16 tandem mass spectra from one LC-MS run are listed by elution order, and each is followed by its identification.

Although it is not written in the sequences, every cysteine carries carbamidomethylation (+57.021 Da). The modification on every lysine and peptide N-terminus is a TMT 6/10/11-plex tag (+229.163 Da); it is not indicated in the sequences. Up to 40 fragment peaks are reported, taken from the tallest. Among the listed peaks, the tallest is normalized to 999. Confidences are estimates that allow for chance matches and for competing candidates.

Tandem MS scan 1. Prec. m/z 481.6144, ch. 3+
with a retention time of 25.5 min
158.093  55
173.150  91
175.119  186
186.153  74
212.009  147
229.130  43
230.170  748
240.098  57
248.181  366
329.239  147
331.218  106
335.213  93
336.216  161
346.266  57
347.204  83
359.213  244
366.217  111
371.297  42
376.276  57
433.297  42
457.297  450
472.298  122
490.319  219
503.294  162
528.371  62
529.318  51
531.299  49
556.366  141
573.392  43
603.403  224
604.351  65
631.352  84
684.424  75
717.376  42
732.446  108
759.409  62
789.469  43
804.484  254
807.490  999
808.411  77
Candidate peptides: {"VQVQQQGVTAR": 0.99}
Ions assigned: tag ion (230.170); b2 (457.297); y1 (175.119); y5 (503.294); b1 (329.239); b3 (556.366); y6 (631.352); y3 (347.204); b4 (684.424); a3 (528.371); y7 (759.409); y1-NH3 (158.093); y2-NH3 (229.130)

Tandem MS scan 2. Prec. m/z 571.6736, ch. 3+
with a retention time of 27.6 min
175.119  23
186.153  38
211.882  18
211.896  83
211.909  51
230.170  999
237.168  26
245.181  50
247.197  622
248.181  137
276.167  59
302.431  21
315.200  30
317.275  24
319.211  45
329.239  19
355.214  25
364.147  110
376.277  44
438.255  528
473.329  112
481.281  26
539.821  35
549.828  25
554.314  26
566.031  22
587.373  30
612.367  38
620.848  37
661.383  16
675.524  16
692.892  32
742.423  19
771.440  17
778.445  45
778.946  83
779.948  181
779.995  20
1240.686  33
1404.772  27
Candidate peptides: {"VSGRPAESLNPK": 0.90}
Ions assigned: tag ion (230.170); y2 (473.329); y1 (376.277); b4-NH3 (612.367); b10 2+ (620.848); b10 (1240.686); y11 2+ (692.892); b4 2+ (315.200); y3 (587.373); y2 2+ (237.168); b5-NH3 2+ (355.214); b1 (329.239)

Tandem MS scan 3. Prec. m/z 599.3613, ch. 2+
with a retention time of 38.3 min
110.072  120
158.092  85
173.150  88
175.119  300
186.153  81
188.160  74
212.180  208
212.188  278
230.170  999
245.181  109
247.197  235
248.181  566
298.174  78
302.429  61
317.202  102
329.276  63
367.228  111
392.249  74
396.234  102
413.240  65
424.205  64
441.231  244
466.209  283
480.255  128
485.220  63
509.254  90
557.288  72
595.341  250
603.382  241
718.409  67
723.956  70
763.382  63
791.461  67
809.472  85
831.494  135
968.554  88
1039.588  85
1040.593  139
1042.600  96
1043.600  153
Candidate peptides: {"HLDLTLTR": 0.99}
Ions assigned: tag ion (230.170); y1 (175.119); b3 (595.341); y5 (603.382); y7 (831.494); H immonium (110.072); b1 (367.228); b5-H2O 2+ (396.234); b5 (809.472); y1-NH3 (158.092); b5-H2O (791.461); y6 (718.409)

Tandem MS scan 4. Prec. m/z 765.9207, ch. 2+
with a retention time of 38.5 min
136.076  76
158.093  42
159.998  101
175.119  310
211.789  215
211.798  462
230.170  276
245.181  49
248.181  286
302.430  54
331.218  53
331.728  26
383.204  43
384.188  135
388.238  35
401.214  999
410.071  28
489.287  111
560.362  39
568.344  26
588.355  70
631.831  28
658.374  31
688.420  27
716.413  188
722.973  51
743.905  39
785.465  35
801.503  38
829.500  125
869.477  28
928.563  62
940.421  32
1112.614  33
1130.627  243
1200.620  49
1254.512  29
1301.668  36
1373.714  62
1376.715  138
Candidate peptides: {"TGTVQIVSDPER": 0.99}
Ions assigned: y3 (401.214); y1 (175.119); tag ion (230.170); b9 (1130.627); b5 (716.413); y3-NH3 (384.188); b6 (829.500); b3 (489.287); b4 (588.355); b7 (928.563); b1 (331.218); y11 (1200.620); y3-H2O (383.204); y1-NH3 (158.093); a4 (560.362); a6 (801.503); b2 (388.238); b9-H2O (1112.614); a5 (688.420)

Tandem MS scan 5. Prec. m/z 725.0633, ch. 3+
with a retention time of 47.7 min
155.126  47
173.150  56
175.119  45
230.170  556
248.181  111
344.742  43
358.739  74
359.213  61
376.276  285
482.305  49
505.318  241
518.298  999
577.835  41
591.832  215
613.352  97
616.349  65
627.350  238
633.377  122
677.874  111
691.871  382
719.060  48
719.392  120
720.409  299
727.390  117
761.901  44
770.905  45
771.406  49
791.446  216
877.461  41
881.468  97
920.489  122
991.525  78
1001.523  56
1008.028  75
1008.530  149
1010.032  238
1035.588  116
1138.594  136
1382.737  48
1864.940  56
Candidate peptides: {"EKFGDFAEASQEK": 0.99}
Ions assigned: b5 2+ (518.298); tag ion (230.170); b8 2+ (691.871); y4 (720.409); y1 (376.276); y2 (505.318); b7 2+ (627.350); y5 (791.446); b6 2+ (591.832); y8 (1138.594); y6 (920.489); y3 (633.377); precursor-NH3 3+ (719.392); b9 2+ (727.390); b5 (1035.588); y7 (991.525); b2 2+ (358.739); y3-NH3 (616.349); b1 (359.213); b10 2+ 13C (771.406); b8 (1382.737); precursor-H2O 3+ (719.060); b10 2+ (770.905); b10-H2O 2+ (761.901)

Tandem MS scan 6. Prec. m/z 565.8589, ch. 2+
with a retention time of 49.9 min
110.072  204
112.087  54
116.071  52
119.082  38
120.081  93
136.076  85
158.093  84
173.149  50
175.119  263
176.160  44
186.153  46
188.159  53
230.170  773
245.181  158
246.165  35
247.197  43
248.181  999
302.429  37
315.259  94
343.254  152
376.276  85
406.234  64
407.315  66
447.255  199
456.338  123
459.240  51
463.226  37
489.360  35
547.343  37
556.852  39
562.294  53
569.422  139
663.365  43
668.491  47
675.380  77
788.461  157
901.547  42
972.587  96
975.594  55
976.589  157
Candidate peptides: {"ILLVGGSSR": 0.99}
Ions assigned: tag ion (230.170); y1 (175.119); y8 (788.461); b1 (343.254); b3 (569.422); b2 (456.338); a1 (315.259); y1-NH3 (158.093); y7 (675.380); R-NH3 immonium (112.087); y6 (562.294); b4 (668.491); precursor-H2O 2+ (556.852); y5 (463.226)

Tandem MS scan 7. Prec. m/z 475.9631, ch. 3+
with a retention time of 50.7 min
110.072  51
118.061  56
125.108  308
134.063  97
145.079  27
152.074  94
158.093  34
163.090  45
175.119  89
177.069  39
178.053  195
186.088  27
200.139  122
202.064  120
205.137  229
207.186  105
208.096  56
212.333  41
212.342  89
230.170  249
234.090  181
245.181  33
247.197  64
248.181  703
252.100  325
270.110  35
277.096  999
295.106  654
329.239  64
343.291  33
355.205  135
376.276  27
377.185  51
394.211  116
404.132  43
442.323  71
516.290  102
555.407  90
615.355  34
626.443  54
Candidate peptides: {"VILAGQVGVANR": 0.90}
Ions assigned: tag ion (230.170); y5 (516.290); b3 (555.407); y1 (175.119); b2 (442.323); b1 (329.239); b4 (626.443); y1-NH3 (158.093); y6 (615.355)

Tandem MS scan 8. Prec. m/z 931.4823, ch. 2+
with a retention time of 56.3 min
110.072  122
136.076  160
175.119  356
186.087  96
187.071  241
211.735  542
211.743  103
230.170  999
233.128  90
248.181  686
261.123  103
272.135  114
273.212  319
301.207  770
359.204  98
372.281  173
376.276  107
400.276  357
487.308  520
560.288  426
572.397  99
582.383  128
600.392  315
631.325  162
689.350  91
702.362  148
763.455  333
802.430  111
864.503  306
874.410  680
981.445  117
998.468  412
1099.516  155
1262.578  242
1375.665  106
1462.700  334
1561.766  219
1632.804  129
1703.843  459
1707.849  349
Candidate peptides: {"AVSLYTPYYSQANR": 0.99}
Ions assigned: tag ion (230.170); b1 (301.207); b3 (487.308); y8 (998.468); b2 (400.276); y1 (175.119); y12 (1462.700); b5 (763.455); a1 (273.212); b4 (600.392); b6 (864.503); y10 (1262.578); y13 (1561.766); a2 (372.281); Y immonium (136.076); y9 (1099.516); b4-H2O (582.383); y8-NH3 (981.445); y2-NH3 (272.135); y11 (1375.665); internal-PY (261.123); a4 (572.397); internal-AN (186.087); internal-PY-CO (233.128)

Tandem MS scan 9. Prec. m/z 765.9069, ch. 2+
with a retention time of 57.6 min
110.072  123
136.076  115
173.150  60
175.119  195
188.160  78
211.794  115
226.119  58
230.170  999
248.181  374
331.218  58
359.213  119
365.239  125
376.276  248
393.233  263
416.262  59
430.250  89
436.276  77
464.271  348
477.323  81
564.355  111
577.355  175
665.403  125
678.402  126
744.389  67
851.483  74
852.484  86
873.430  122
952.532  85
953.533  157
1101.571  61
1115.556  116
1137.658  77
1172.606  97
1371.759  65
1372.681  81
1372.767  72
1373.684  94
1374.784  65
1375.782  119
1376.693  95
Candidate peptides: {"EAWQELEIQR": 0.99}
Ions assigned: tag ion (230.170); y1 (175.119); b5 (873.430); b1 (359.213); b7 (1115.556); y9 (1172.606); b2 (430.250); b4 (744.389); y8 (1101.571); y3 (416.262); a1 (331.218)

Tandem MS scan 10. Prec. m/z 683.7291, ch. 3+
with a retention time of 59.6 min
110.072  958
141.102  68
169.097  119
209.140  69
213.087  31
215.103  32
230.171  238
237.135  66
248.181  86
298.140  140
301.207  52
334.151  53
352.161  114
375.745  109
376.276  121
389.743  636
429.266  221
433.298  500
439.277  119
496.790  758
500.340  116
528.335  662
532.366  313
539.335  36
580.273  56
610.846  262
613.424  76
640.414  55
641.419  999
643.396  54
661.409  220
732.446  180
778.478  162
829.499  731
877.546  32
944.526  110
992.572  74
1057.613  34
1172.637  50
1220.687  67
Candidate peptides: {"AQVIHVDIDPAEVGK": 0.99}
Ions assigned: b4 (641.419); H immonium (110.072); b7 2+ (496.790); y6 (829.499); b3 (528.335); b5 2+ (389.743); y2 (433.298); y3 (532.366); b9 2+ (610.846); tag ion (230.171); b2 (429.266); y4 (661.409); y5 (732.446); b5 (778.478); internal-PAE (298.140); y1 (376.276); b6 2+ (439.277); internal-PA (169.097); a3 (500.340); internal-HVD (352.161); y7 (944.526); a4 (613.424); b7 (992.572); internal-HV-CO (209.140); internal-PA-CO (141.102); b9 (1220.687); internal-HV (237.135); y4-H2O (643.396); b1 (301.207); y9 (1172.637); y8 (1057.613); internal-VD (215.103); b6 (877.546); internal-DP (213.087)

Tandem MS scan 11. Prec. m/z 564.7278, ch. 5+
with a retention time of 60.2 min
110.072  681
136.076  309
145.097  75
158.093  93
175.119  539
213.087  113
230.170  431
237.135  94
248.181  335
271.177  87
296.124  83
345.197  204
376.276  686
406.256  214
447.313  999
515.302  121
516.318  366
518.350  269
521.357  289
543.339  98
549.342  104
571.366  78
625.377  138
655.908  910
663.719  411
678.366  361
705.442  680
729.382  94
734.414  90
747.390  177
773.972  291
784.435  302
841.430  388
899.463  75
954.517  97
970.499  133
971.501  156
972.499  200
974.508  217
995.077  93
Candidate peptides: {"EIVIKPGDVHVLDDPDTAAK": 0.99}
Ions assigned: y2 (447.313); b8 2+ (655.908); y1 (376.276); H immonium (110.072); b9 2+ (705.442); tag ion (230.170); b14 3+ (663.719); y14 2+ (841.430); b10 3+ (516.318); b10 2+ (773.972); b5 2+ (521.357); y3 (518.350); b13 3+ (625.377); internal-DP (213.087); b11 3+ (549.342); internal-VH (237.135); b14 2+ (995.077); b3 (571.366)
Further peaks fit a co-eluting peptide: DIGYYLR [z=2] - y1 (175.119); b3 (515.302); b4 (678.366); y6 (784.435); b6 (954.517)

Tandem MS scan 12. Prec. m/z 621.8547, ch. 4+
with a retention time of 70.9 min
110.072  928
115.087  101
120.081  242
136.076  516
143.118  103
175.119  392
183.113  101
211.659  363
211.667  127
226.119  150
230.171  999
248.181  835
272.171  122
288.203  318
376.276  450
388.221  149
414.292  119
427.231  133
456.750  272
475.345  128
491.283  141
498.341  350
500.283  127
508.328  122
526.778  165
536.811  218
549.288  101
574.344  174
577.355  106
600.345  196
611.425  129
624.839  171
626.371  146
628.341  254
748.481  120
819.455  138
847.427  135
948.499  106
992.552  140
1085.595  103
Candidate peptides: {"FGGHPQAAGLTLIDEHLPLLR": 0.99}
Ions assigned: tag ion (230.171); H immonium (110.072); y1 (175.119); y4 (498.341); y2 (288.203); b4 (628.341); F immonium (120.081); a4 (600.345); b11-H2O 2+ (624.839); b9 2+ (526.778); b3 (491.283); y8 (992.552); b6 2+ (427.231); y5 (611.425); y6 (748.481)

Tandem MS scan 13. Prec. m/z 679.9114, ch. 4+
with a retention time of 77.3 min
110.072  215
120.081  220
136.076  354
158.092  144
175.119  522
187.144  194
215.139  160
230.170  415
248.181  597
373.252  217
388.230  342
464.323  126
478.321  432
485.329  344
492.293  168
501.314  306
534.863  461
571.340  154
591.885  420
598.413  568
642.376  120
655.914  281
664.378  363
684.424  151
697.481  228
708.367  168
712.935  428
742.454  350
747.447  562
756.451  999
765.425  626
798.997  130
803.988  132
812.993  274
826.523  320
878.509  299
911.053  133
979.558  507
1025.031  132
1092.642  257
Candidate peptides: {"ASKPLLNQGGSILTLTYLGGVR": 0.99}
Ions assigned: b11 2+ (756.451); y7 (765.425); b11-H2O 2+ (747.447); y1 (175.119); y9 (979.558); b6 2+ (534.863); b5 2+ (478.321); b10 2+ (712.935); b7 2+ (591.885); tag ion (230.170); y6 (664.378); Y immonium (136.076); y4 (388.230); y5 (501.314); y8 (878.509); b8 2+ (655.914); b12 2+ (812.993); y10 (1092.642); b3 2+ (373.252); internal-LT-CO (187.144); internal-LT (215.139); b9 2+ (684.424); y1-NH3 (158.092); b14-H2O 2+ (911.053); b12-H2O 2+ (803.988)
Further peaks fit a co-eluting peptide: VGVLVEVNCETDFVAR [z=3] - b3 (485.329); y4 (492.293); b4 (598.413); b5 (697.481); y6 (708.367); b6 (826.523)

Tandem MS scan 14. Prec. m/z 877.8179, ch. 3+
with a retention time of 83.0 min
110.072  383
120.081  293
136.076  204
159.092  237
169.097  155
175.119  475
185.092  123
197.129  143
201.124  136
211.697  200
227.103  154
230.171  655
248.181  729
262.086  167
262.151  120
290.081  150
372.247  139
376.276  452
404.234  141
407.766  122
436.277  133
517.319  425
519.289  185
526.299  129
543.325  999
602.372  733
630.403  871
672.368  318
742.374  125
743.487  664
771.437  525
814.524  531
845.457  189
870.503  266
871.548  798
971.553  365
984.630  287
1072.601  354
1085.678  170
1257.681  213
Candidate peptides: {"SSILLAGLTCEGQTTVVEPALSR": 0.99}
Ions assigned: y5 (543.325); b4 (630.403); b7 (871.548); b5 (743.487); tag ion (230.171); b6 (814.524); y7 (771.437); y1 (175.119); b3 (517.319); y9 (971.553); y10 (1072.601); y6 (672.368); b8 (984.630); y8 (870.503); y12 (1257.681); b9 (1085.678); internal-TC (262.086); internal-PA (169.097); internal-EP (227.103); internal-CE (290.081); b2 (404.234); internal-SI (201.124); y5-NH3 (526.299); y2 (262.151)

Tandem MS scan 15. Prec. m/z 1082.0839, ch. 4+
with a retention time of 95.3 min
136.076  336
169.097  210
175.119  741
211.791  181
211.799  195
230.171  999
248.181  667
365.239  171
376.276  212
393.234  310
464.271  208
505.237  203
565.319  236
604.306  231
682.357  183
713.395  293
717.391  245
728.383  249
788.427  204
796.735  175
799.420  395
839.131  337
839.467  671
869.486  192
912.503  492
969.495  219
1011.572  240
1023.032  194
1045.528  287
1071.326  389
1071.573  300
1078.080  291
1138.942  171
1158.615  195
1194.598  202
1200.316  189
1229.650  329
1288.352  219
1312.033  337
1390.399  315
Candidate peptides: {"YATYALVAGNTEVLDERVLQGLRETYTSLGVPSGPTVR": 0.90}
Ions assigned: tag ion (230.171); y1 (175.119); y23 3+ 13C (839.467); b6 (912.503); b5 (799.420); y23 3+ (839.131); Y immonium (136.076); b1 (393.234); y7 (713.395); b4 (728.383); b7 (1011.572); b3 (565.319); b2 (464.271); y9 (869.486); a1 (365.239)

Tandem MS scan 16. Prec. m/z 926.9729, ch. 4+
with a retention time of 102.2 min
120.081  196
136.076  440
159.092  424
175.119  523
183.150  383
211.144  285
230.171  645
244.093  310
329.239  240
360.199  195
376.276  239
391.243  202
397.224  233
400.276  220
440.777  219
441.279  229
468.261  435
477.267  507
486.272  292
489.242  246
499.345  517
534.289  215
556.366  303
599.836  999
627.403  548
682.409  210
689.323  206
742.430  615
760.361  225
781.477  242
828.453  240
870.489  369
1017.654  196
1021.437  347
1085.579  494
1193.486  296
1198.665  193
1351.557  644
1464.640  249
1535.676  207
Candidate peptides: {"GLVGADQTNLVIAYEPIWAIGTGDTCAAEEANR": 0.99}
Ions assigned: tag ion (230.171); y13 (1351.557); b6 (742.430); b5 (627.403); y1 (175.119); b3 (499.345); b9 (1085.579); Y immonium (136.076); internal-PIWA (468.261); W immonium (159.092); internal-PI-CO (183.150); b7 (870.489); y9 (1021.437); internal-DQ (244.093); b4 (556.366); y11 (1193.486); internal-PI (211.144); y14 (1464.640); y4 (489.242); internal-PIW (397.224); y7 (760.361); b2 (400.276); y15 (1535.676); y6 (689.323); y3 (360.199); b10 (1198.665)

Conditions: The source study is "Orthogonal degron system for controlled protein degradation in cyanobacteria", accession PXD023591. Species: Synechococcus elongatus PCC 7942 = FACHB-805. The study installs and optimizes an orthogonal degron system for inducible, controlled protein degradation in the cyanobacterium Synechococcus elongatus PCC 7942. Proteome-wide effects were assessed by TMT-labelled quantitative proteomics comparing uninduced cultures with cultures induced for 2 h and 4 h, three replicates each, all multiplexed in one run. Conditions of this sample: strain: PCC 7942; method: TMT labelling, nanoLC-MS/MS Q Exactive HF-X, HCD DDA; mixed conditions: uninduced, 2 h induced, 4 h induced degron system (3 replicates each). Proteolytic enzyme: trypsin.